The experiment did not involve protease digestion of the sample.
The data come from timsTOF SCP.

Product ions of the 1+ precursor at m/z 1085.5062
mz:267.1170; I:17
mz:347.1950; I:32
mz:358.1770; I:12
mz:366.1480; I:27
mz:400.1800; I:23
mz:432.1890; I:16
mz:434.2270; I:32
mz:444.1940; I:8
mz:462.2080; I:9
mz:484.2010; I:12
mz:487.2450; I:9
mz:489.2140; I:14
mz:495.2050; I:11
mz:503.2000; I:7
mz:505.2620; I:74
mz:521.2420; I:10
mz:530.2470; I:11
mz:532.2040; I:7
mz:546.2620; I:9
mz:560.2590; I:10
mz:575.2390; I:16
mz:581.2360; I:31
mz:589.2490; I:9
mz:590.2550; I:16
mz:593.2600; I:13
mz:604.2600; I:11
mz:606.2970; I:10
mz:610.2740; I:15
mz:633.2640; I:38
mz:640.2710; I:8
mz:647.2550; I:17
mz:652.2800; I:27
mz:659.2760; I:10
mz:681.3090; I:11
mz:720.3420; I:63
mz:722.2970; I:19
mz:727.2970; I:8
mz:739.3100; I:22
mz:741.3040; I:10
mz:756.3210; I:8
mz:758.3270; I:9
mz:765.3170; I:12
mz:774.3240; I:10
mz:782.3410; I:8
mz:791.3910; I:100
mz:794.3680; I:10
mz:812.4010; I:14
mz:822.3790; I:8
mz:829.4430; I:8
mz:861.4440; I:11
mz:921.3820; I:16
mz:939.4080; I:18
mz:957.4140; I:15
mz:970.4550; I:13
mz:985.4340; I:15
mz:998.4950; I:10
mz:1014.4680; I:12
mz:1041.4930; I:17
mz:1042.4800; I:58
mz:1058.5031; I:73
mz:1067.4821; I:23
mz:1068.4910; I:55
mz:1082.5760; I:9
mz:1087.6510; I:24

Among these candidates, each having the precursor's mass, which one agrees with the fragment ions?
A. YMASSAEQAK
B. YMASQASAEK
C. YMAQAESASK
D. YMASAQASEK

B, namely YMASQASAEK. Per candidate, the matched b and y ions number 4 for A, 10 for B, 5 for C and 6 for D.

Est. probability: 0.99
Ions assigned: 267.1170 = a2, 347.1950 = y3, 358.1770 = int. ASQA, 366.1480 = b3, 434.2270 = y4, 487.2450 = y5-H2O, 505.2620 = y5, 581.2360 = b5, 652.2800 = b6, 720.3420 = y7, 722.2970 = b7-NH3, 739.3100 = b7, 791.3910 = y8, 921.3820 = b9-H2O, 939.4080 = b9, 1067.4821 = parent-H2O, 1068.4910 = parent-NH3